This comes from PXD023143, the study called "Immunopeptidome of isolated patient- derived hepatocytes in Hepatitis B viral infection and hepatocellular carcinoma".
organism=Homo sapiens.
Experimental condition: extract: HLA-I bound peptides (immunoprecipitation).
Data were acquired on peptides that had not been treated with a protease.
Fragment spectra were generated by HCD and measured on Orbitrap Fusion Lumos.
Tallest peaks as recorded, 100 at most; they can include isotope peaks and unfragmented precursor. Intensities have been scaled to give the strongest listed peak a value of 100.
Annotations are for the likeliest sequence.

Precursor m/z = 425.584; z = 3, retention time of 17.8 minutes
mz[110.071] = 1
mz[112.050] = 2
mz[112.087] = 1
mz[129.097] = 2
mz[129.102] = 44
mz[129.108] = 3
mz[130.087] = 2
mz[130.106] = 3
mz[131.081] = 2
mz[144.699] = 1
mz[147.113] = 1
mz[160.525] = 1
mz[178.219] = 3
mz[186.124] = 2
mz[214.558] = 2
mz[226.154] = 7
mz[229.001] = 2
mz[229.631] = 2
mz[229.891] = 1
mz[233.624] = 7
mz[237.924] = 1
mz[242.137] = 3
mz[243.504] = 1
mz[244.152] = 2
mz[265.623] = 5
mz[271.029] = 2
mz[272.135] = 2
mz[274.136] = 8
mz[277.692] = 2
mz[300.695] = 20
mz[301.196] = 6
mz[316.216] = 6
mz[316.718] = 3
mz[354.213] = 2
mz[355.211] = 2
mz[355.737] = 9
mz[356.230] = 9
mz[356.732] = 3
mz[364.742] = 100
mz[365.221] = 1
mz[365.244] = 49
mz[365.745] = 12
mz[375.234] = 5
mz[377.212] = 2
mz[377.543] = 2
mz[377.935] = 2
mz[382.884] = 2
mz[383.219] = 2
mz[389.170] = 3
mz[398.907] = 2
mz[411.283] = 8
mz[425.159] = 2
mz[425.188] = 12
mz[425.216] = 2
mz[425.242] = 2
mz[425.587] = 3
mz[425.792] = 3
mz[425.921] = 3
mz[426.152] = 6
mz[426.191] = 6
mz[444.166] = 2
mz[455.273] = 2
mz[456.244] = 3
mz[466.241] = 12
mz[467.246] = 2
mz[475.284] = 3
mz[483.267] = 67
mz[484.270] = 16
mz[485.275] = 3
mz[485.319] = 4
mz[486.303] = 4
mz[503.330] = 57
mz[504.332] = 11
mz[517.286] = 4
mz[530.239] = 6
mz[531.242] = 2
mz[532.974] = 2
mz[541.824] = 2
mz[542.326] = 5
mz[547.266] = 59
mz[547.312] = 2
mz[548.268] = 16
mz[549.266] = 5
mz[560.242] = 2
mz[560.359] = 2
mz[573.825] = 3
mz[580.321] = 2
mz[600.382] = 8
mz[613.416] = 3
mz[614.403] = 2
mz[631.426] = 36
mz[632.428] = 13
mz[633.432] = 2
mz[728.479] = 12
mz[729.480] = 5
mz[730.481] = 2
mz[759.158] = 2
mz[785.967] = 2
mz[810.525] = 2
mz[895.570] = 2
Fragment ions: 147.11 (y1 +K); 503.33 (y4 +SRL); 631.43 (y5 +K); 316.22 (y5++); 728.48 (y6 +P); 364.74 (y6++); 573.83 (y9++ +M(ox)RD); 382.88 (y9+++); 547.27 (b4); 274.14 (b4++); 129.10 (y1-H2O); 130.09 (y1-NH3); 485.32 (y4-H2O); 486.30 (y4-NH3); 613.42 (y5-H2O); 614.40 (y5-NH3); 355.74 (y6-H2O++); 356.23 (y6-NH3++); 541.82 (y9-CH4SO++); 483.27 (b4-CH4SO); 530.24 (b4-NH3); 265.62 (b4-NH3++); 580.32 (b5-CH4SO); 425.59 (p+++); 226.15 (internal-PK); 272.14 (internal-RD); 112.09 (imm. R-NH3); 130.11 (y1-H2O isotope); 316.72 (y5++ isotope); 356.73 (y6-NH3++ isotope); 365.24 (y6++ isotope); 365.75 (y6++ 2nd isotope); 383.22 (y9+++ isotope); 425.92 (p+++ isotope); 484.27 (b4-CH4SO isotope); 485.28 (b4-CH4SO 2nd isotope); 504.33 (y4 isotope); 531.24 (b4-NH3 isotope); 548.27 (b4 isotope); 549.27 (b4 2nd isotope); 632.43 (y5 isotope); 633.43 (y5 2nd isotope); 729.48 (y6 isotope); 730.48 (y6 2nd isotope)
Proposed peptides:
1. KM(ox)RDPKSRLK | 0.99
Elemental formula: C53H99N19O15S; Calculated mass: 1273.7289 Da; Intensity explained: 76%; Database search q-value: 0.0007; Protein match: Lysyl oxidase homolog 4 (LOXL4, Q96JB6); Location: 227-236